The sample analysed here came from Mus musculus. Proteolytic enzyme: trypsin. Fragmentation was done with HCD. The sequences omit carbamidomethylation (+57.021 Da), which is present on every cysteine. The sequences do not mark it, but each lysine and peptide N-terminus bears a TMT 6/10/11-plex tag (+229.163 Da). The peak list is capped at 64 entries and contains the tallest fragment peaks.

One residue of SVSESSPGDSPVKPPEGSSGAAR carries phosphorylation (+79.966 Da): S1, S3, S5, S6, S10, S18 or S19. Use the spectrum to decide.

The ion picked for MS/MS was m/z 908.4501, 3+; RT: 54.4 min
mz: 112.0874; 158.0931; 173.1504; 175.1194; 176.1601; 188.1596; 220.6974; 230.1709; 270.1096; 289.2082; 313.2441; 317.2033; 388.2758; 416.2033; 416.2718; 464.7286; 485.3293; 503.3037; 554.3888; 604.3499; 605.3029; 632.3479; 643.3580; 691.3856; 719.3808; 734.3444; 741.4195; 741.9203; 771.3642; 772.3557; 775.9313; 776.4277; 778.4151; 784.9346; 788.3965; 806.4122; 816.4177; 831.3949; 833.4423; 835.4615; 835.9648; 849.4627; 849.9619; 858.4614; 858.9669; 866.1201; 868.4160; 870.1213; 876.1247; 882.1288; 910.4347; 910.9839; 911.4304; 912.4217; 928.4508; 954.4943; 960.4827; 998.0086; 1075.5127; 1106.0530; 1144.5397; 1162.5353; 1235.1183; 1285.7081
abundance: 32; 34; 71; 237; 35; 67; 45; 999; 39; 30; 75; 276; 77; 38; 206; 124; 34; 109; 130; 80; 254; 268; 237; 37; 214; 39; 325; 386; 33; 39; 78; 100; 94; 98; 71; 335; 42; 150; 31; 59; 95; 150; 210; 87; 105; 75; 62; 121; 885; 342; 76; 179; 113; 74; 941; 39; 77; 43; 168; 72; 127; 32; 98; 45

For b6 at 806.4122, b8 at 960.4827 and b9 at 1075.5127, S10 gives a match and placement on S6 gives none. The ion evidence from b5 at 719.3808, b6 at 806.4122 and b9 at 1075.5127 matches a modified S10 and not a modification on S5. b4 at 632.3479, b5 at 719.3808 and b6 at 806.4122 can be matched with the modification on S10, but not with it on S3. The modified site is S10, giving SVSESSPGDS[+79.9663]PVKPPEGSSGAAR.

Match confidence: 99%
Ions assigned: 112.09 (immonium R-NH3) | 158.09 (y1-NH3) | 175.12 (y1) | 230.17 (whole tag) | 270.11 (int PGD) | 289.21 (a1) | 317.20 (b1) | 388.28 (a2) | 416.20 (y9++) | 416.27 (b2) | 464.73 (y10++) | 503.30 (b3) | 554.39 (int PVK) | 604.35 (a4) | 605.30 (y7) | 632.35 (b4) | 643.36 (y11++) | 691.39 (a5) | 719.38 (b5) | 734.34 (y8) | 741.42 (y13++) | 741.92 (y13++ 13C) | 775.93 (y14-H3PO4++) | 776.43 (y14-H3PO4++ 13C) | 778.42 (a6) | 788.40 (b6-H2O) | 806.41 (b6) | 831.39 (y9) | 833.44 (y15-H3PO4++) | 849.46 (b13-H3PO4++) | 849.96 (b13-H3PO4++ 13C) | 910.43 (y10-H2O) | 911.43 (y10-NH3) | 928.45 (y10) | 960.48 (b8) | 1075.51 (b9) | 1144.54 (b10-H3PO4) | 1285.71 (y11)